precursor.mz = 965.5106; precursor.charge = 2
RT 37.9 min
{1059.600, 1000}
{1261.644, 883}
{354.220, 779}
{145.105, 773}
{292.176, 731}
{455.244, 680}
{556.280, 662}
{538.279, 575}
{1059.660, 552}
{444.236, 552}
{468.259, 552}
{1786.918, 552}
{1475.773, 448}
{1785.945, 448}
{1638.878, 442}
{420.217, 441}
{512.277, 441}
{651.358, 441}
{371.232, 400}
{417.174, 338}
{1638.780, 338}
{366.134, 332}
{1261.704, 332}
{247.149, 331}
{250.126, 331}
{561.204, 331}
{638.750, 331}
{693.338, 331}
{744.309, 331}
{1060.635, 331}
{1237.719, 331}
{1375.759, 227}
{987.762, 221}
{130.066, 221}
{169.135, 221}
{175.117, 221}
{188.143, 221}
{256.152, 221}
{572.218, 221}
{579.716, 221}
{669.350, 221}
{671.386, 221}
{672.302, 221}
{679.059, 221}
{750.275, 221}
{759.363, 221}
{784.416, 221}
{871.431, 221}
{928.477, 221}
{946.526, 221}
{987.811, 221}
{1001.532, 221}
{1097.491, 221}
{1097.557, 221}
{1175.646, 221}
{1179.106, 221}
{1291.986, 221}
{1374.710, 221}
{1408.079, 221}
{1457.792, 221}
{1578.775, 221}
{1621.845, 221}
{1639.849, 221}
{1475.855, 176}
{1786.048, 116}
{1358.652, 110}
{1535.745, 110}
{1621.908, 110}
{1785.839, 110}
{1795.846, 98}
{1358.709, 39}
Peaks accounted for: 145.105 tag ion; 175.117 y1; 292.176 b1; 354.220 y3-17; 371.232 y3; 455.244 b2; 468.259 y4-17; 538.279 b3-18; 556.280 b3; 651.358 b4-18; 669.350 b4; 671.386 y6; 871.431 b6; 928.477 y8-18; 946.526 y8; 1059.600 y9; 1261.644 y11; 1358.709 b10; 1374.710 y12; 1457.792 y13-18; 1475.773 y13; 1621.845 y14-17; 1638.780 b13-18; 1638.878 y14; 1639.849 b13-17
Proposed sequence: (+144.10)-FYTLSDLQFVSNPVR (high, 99%)
Mods: an iTRAQ 4-plex tag on the N-terminus | Elemental formula: C87[13C]3H136N21[15N]O25 | Calculated mass: 1929.0118 Da | Error: -2.7 ppm | Bond coverage: 10 of 14 | Protein: FAS1 domain-containing protein (COLO4_04972, A0A1R3KSE9) | Organism: Corchorus olitorius | Order not fixed by the main ion series: S5-D6, Q8-F9, S11-N12, P13-V14

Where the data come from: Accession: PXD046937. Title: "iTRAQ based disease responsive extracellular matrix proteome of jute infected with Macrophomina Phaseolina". The sample under study is from Corchorus olitorius. Sample conditions: run type: fraction series; material: seedling extracellular matrix; extract: CaCl2-extracted cell wall proteins; itraq mix: uninfected control (114), Macrophomina phaseolina infected 24 h (115), 48 h (116), 96 h (117); fraction: SCX fraction 5. Proteins were subjected to digestion with trypsin. MS used: TripleTOF 6600.